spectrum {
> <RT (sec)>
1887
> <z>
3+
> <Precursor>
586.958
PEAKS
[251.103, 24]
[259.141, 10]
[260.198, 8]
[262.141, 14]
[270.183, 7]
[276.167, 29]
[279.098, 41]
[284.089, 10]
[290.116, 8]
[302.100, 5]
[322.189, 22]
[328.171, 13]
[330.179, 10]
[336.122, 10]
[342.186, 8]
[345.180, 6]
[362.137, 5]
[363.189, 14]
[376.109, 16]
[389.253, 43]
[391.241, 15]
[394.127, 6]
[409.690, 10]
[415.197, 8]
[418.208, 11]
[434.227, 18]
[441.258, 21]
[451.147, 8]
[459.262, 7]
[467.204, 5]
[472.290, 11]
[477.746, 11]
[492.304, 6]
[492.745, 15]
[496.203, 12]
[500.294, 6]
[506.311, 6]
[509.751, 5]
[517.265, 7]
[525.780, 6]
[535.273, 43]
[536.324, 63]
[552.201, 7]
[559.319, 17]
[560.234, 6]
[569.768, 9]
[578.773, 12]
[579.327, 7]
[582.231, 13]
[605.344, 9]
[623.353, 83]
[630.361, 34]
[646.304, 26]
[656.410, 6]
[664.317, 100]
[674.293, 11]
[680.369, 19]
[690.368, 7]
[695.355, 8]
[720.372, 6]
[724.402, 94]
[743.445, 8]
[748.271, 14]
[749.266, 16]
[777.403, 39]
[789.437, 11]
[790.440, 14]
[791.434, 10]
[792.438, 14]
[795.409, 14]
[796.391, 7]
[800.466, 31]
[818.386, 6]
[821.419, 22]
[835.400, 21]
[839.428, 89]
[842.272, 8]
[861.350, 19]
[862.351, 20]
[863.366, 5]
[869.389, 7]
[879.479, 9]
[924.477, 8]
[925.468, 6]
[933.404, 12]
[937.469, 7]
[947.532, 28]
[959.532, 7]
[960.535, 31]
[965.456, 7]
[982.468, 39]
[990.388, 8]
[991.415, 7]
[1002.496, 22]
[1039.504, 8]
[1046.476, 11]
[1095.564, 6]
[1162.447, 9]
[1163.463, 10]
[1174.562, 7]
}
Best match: WKEIYDFIETATDK (0.99)
PTMs: none
Formula: C82H119N17O26
Theoretical neutral mass: 1757.8512 Da
Share of listed intensity explained: 24%
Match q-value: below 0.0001
Protein match: Phosphate transport regulator (MXAN_2281, Q1DA21)
Residues: 179-192
Residues the ladder does not order: W1-Y5, D13-K14
Peak annotations: 259.141 = y5-H2O++; 262.141 = y2; 345.180 = y3-H2O; 363.189 = y3; 409.690 = b6-NH3++; 418.208 = b6++; 434.227 = y4; 517.265 = y5-H2O; 535.273 = y5; 646.304 = y6-H2O; 664.317 = y6; 720.372 = b5; 777.403 = y7; 818.386 = b6-NH3; 835.400 = b6; 924.477 = y8; 965.456 = b7-NH3; 982.468 = b7; 1039.504 = y9; 1095.564 = b8

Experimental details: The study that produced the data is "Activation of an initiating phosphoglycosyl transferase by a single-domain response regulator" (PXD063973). Taxon: Myxococcus xanthus DK 1622. The peptides come from proteins digested with trypsin. Instrument = Orbitrap Exploris 480; fragmentation = HCD.